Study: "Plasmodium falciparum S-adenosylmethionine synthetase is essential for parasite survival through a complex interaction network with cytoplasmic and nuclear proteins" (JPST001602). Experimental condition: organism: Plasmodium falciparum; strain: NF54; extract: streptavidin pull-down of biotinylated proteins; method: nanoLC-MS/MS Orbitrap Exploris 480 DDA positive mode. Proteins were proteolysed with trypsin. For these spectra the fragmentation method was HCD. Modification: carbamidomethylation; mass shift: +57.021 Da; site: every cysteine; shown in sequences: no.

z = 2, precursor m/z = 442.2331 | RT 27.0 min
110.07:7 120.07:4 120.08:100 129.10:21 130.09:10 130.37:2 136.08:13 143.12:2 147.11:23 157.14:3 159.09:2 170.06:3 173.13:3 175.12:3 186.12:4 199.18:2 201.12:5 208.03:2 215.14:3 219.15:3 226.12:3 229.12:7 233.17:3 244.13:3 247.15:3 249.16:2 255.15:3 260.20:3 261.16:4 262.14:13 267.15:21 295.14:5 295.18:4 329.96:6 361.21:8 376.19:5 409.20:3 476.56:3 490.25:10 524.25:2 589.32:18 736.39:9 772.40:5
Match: FFVEVDK
Assignment confidence: 99%
Elemental formula: C43H62N8O12; Error: +3.3 ppm; Bonds covered: 6 of 6; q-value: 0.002
Peak identities: 147.11 (y(1)), 262.14 (y(2)), 361.21 (y(3)), 490.25 (y(4)), 589.32 (y(5)), 736.39 (y(6)), 295.14 (b(2)), 129.10 (y(1)-H2O), 130.09 (y(1)-NH3), 244.13 (y(2)-H2O), 267.15 (a(2)), 201.12 (int. VE-CO), 219.15 (int. FV-CO), 229.12 (int. VE), 247.15 (int. FV), 376.19 (int. FVE), 120.08 (Imm-F)